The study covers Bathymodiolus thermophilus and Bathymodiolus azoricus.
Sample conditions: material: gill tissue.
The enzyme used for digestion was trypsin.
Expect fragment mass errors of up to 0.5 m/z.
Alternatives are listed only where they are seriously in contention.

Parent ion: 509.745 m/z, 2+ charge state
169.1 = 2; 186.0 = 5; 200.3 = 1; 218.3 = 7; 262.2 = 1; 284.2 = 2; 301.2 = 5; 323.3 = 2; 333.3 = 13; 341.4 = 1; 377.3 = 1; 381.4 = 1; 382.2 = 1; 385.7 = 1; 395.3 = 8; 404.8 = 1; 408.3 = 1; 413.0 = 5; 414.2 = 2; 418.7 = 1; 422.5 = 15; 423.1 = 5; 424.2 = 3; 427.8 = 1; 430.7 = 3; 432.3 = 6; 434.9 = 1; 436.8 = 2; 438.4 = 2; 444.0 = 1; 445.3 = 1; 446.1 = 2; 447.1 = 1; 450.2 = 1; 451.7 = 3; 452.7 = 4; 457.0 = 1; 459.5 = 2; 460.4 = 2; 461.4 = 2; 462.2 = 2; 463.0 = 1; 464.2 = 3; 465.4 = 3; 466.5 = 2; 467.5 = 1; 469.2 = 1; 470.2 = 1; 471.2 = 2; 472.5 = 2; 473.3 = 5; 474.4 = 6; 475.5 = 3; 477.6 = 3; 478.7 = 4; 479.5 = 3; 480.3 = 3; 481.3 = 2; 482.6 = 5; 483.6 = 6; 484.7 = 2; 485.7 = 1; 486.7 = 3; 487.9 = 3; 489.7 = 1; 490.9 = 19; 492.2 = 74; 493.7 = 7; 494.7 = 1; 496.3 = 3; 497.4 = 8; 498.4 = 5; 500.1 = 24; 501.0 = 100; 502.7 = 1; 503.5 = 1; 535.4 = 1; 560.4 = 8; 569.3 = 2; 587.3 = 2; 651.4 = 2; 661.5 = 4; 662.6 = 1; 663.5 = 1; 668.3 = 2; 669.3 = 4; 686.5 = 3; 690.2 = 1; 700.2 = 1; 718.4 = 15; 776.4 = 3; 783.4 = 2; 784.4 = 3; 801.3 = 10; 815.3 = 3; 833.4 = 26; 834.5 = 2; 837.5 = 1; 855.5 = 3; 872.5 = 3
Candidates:
* ANDGTQVDAK, firm
Modified residues: none | Chemical formula: C40H67N13O18 | Residues whose order the peaks leave open: A1-N2
Peaks accounted for: 218.3 y2 +AK; 333.3 y3 +D; 432.3 y4 +V; 560.4 y5 +Q; 661.5 y6 +T; 718.4 y7 +G; 833.4 y8 +D; 186.0 b2 +AN; 301.2 b3 +D; 587.3 b6 +GTQ; 686.5 b7 +V; 801.3 b8 +D; 872.5 b9 +A; 669.3 b7-17; 783.4 b8-18; 784.4 b8-17; 855.5 b9-17; 501.0 parent-18^2+; 662.6 y6 isotope; 834.5 y8 isotope